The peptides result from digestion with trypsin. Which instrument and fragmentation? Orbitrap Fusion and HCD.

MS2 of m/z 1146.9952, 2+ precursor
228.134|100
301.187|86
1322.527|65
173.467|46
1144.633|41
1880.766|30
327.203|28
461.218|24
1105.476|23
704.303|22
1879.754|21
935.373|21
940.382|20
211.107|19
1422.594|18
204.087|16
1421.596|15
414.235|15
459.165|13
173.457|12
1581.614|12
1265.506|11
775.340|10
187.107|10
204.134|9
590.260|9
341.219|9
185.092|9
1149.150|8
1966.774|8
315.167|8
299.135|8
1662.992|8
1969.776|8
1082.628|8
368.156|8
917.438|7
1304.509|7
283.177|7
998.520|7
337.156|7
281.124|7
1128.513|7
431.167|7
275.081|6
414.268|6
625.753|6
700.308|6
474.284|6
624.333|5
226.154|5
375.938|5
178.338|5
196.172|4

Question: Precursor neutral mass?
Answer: 2291.976 Da [(m/z − 1.00728) × 2].

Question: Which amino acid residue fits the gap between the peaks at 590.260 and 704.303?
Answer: gap=114.043; residue=asparagine (N); residue mass=114.043

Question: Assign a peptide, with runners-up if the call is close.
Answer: VQVSPSNC[Carbamidomethyl]VGC[Carbamidomethyl]GLC[Carbamidomethyl]ANEC[Carbamidomethyl]PGK
How sure: secure

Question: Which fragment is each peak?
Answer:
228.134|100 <b2>
301.187|86 <y3>
1322.527|65 <y12>
173.467|46 <unassigned>
1144.633|41 <unassigned>
1880.766|30 <y17 M+1>
327.203|28 <b3>
461.218|24 <y4>
1105.476|23 <y10>
704.303|22 <y6>
1879.754|21 <y17>
935.373|21 <y8>
940.382|20 <y17++>
211.107|19 <b2-NH3>
1422.594|18 <y13 M+1>
204.087|16 <unassigned>
1421.596|15 <y13>
414.235|15 <b4>
459.165|13 <internal-PSNC[Carbamidomethyl]>
173.457|12 <unassigned>
1581.614|12 <y14>
1265.506|11 <y11>
775.340|10 <y7>
187.107|10 <y2-NH3>
204.134|9 <y2>
590.260|9 <y5>
341.219|9 <unassigned>
185.092|9 <internal-SP>
1149.150|8 <unassigned>
1966.774|8 <y18>
315.167|8 <internal-QVS>
299.135|8 <internal-PSN>
1662.992|8 <unassigned>
1969.776|8 <unassigned>
1082.628|8 <unassigned>
368.156|8 <unassigned>
917.438|7 <unassigned>
1304.509|7 <y12-H2O>
283.177|7 <y3-H2O>
998.520|7 <unassigned>
337.156|7 <unassigned>
281.124|7 <internal-PSN-H2O>
1128.513|7 <unassigned>
431.167|7 <internal-NC[Carbamidomethyl]VG>
275.081|6 <internal-NC[Carbamidomethyl]>
414.268|6 <unassigned>
625.753|6 <unassigned>
700.308|6 <unassigned>
474.284|6 <unassigned>
624.333|5 <unassigned>
226.154|5 <unassigned>
375.938|5 <unassigned>
178.338|5 <unassigned>
196.172|4 <unassigned>